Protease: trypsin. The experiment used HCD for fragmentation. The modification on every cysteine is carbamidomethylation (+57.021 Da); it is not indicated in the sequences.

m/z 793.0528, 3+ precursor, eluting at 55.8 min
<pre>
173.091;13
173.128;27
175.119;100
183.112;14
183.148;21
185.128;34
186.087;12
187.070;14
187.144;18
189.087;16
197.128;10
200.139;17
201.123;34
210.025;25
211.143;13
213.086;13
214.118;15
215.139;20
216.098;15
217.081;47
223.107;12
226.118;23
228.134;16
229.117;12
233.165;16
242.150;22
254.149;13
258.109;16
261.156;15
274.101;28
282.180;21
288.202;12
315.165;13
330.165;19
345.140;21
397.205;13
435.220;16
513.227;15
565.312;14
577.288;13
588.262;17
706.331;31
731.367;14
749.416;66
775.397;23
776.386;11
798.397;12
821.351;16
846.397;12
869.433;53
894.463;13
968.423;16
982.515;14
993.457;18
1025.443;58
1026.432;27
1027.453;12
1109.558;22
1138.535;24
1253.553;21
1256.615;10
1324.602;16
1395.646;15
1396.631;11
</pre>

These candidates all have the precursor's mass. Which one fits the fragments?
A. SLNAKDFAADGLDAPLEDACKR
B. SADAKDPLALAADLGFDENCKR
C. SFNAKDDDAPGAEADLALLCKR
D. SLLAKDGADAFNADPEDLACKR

Answer: B

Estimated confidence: 99%
Labelled peaks: 175.119 y1; 258.109 int. ADA; 274.101 b3; 282.180 int. PLA; 315.165 int. DAK; 345.140 b4; 397.205 int. DPLA; 435.220 b9++; 513.227 y8++; 577.288 y4; 588.262 b6; 706.331 y5; 798.397 b8; 821.351 y6; 869.433 b9; 968.423 y7; 982.515 b10; 1025.443 y8; 1138.535 y9; 1253.553 y10; 1324.602 y11; 1395.646 y12